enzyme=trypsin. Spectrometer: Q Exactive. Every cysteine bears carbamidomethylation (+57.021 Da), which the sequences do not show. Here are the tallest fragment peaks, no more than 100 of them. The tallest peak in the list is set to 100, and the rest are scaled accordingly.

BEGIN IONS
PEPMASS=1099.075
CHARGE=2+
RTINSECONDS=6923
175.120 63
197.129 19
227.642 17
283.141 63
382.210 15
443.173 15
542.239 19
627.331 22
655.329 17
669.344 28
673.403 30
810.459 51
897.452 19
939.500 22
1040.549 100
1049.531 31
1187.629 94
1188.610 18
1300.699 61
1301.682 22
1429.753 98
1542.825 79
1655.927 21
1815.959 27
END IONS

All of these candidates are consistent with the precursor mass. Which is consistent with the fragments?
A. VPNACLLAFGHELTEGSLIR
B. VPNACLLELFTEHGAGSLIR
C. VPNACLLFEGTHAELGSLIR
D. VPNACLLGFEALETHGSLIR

B = VPNACLLELFTEHGAGSLIR. How many b and y ions match? 10 for A, 17 for B, 10 for C and 10 for D.

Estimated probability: 99%
Peak assignments:
ion	m/z
y(1)	175.120
b(2)	197.129
internal-PNA	283.141
b(4)	382.210
internal-PNAC	443.173
b(5)	542.239
a(6)	627.331
b(6)	655.329
internal-PNACLL	669.344
y(7)	673.403
y(8)	810.459
b(8)	897.452
y(9)	939.500
y(10)	1040.549
y(19)++	1049.531
y(11)	1187.629
y(12)	1300.699
y(13)	1429.753
y(14)	1542.825
y(15)	1655.927
y(16)	1815.959